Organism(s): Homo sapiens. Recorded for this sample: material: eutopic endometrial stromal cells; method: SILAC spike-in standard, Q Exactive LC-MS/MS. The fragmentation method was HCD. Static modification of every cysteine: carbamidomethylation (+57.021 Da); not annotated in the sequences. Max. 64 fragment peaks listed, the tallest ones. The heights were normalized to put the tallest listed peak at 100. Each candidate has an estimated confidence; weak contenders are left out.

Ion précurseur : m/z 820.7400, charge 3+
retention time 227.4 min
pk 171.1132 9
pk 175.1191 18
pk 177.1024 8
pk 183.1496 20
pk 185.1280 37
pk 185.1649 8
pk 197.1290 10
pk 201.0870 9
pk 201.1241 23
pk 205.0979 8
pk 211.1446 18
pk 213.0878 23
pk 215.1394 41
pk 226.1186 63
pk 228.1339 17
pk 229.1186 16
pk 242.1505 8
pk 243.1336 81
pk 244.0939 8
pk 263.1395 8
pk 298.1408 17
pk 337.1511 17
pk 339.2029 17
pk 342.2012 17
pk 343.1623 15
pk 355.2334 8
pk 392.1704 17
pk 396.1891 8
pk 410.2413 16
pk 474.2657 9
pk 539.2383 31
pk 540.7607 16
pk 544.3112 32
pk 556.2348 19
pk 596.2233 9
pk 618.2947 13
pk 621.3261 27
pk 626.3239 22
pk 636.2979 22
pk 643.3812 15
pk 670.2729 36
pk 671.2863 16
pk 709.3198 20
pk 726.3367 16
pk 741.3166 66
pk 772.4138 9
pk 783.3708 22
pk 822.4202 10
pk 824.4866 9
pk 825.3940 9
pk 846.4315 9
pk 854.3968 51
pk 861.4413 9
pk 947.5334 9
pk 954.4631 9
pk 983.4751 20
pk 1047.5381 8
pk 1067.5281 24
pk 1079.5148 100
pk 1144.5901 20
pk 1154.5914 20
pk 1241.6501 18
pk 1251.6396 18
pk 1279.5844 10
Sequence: LEVPTDGNAGLLAEPQIAMFCGR isolated at M+1
P(correct): 90%
Chemical formula: C106H171N29O34S2; Monoisotopic mass: 2458.1985 Da; Share of listed intensity explained: 46%; Source protein: Amyloid-beta precursor protein (APP, P05067); Residues: 18-40; Organism: Homo sapiens; Measured neutral mass: 2459.198 Da (M+1 peak); Order taken from the database: L1-E2, P4-G10, P15-Q16, C21-G22
Interpreted peaks: 175.1191: y1; 215.1394: a2; 242.1505: internal AGL; 243.1336: b2; 298.1408: internal AEP; 339.2029: internal PQI; 342.2012: b3; 355.2334: internal AGLL; 392.1704: y3; 410.2413: internal PQIA; 539.2383: y4; 556.2348: internal PTDGNA; 670.2729: y5; 741.3166: y6; 854.3968: y7; 954.4631: b10; 1067.5281: b11; 1079.5148: y9; 1251.6396: b13; 1279.5844: y11